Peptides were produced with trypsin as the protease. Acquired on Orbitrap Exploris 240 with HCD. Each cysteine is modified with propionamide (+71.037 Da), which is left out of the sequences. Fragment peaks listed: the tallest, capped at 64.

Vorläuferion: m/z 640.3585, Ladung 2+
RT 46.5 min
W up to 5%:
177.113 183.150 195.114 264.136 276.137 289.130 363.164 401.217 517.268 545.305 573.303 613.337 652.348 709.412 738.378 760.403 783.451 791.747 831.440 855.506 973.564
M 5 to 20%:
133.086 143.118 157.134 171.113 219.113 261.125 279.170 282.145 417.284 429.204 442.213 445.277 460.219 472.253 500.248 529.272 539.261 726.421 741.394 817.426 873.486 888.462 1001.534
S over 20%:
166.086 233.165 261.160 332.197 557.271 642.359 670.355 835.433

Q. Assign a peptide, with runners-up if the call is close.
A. IFAIPPSFAGIF
Estimated confidence: high
Other candidates: nothing close

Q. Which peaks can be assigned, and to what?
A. 143.118 GI-CO internal, 166.086 y1, 171.113 GI internal, 195.114 PP internal, 219.113 FA internal, 233.165 a2, 261.160 b2, 264.136 PPS-H2O internal, 279.170 y2, 282.145 PPS internal, 332.197 b3, 363.164 SFAG internal, 417.284 a4, 445.277 b4, 460.219 PSFAG internal, 500.248 PPSFA internal, 557.271 PPSFAG internal, 573.303 PSFAGI internal, 726.421 b7, 738.378 y7, 817.426 y8-H2O, 835.433 y8, 873.486 b8

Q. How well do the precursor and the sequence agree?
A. A theoretical m/z of 640.3579 puts the error at +0.9 ppm.

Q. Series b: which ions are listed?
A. b2, b3, b4, b7 and b8.